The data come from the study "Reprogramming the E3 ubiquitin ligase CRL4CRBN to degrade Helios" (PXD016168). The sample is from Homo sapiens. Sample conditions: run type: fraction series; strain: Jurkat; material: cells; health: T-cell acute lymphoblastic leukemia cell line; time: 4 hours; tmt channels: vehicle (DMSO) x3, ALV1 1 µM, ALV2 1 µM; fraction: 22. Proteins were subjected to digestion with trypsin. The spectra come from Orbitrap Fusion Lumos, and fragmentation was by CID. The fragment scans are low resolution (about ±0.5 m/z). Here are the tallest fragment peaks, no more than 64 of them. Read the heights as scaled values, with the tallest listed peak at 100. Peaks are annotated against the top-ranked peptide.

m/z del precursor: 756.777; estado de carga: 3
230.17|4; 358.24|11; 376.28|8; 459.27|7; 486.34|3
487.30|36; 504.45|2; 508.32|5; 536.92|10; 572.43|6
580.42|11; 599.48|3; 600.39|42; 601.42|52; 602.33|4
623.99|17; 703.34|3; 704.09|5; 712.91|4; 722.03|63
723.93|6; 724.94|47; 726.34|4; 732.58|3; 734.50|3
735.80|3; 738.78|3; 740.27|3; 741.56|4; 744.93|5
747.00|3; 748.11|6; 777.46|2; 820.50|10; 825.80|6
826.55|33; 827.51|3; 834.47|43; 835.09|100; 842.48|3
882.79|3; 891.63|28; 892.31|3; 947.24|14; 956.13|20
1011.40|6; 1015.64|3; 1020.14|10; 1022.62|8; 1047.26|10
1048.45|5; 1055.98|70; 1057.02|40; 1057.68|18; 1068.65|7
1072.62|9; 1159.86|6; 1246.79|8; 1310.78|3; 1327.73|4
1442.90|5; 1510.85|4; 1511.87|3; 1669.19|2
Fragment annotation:
y1 +K(tmt) 376.28
y2 +Q 504.45
y3 +P 601.42
y5 +GK(tmt) 1015.64
y5++ 508.32
y6 +G 1072.62
y6++ 536.92
y7 +S 1159.86
y7++ 580.42
y8 +S 1246.79
y8++ 623.99
y10 +PV 1442.90
y10++ 722.03
y12++ +PE 835.09
y13++ +L 891.63
y14++ +E 956.13
b1 +(tmt)-Q 358.24
b2 +E 487.30
b3 +L 600.39
b5 +PE 826.55
b7 +PV 1022.62
b11 1310.78
b12++ +K(tmt) 834.47
y2-H2O 486.34
y11-H2O++ 777.46
a2 459.27
a3 572.43
b14++ or y14-H2O++ 947.24
y3 isotope 602.33
b5 isotope 827.51
Call: (tmt)-QELPEPVSSGGK(tmt)PQK(tmt) [near certain, 99%]
Chemical formula: C92[13C]12H173N22[15N]3O30
Monoisotopic mass: 2267.3094 Da
Bonds covered: 12 of 14
Source protein: Protein FAM193B (FAM193B, Q96PV7)
Species: Homo sapiens
Residues whose order the peaks leave open: P4-E5, P6-V7